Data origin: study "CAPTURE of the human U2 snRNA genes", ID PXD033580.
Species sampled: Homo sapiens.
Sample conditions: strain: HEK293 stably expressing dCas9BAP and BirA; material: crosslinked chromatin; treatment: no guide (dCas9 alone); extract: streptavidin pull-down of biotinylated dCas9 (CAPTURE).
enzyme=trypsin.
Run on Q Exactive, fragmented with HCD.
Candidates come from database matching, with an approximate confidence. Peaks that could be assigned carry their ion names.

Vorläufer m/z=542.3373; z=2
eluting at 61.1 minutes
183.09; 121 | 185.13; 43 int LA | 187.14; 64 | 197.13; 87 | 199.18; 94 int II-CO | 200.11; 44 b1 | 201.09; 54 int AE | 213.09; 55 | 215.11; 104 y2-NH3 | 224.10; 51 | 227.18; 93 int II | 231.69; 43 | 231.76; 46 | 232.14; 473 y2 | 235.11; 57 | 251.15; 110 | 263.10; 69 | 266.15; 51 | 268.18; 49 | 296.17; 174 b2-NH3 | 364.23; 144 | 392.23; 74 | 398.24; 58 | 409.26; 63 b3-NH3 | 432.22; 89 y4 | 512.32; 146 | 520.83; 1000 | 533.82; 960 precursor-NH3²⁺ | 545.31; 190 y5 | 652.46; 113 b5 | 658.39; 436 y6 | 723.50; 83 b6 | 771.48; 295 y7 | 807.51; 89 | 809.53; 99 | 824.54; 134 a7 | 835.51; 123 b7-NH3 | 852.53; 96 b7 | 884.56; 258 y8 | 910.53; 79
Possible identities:
- [Carbamyl]-RIILLAEGR: 90%
Formula: C47H86N16O13
Monoisotopic mass: 1082.6560 Da
Precursor mass error: +3.7 ppm
Share of listed intensity explained: 61%
Backbone bonds with an ion: 7 of 8
Precursor neutral mass: 1082.660 Da
Order not fixed by the main ion series: G8-R9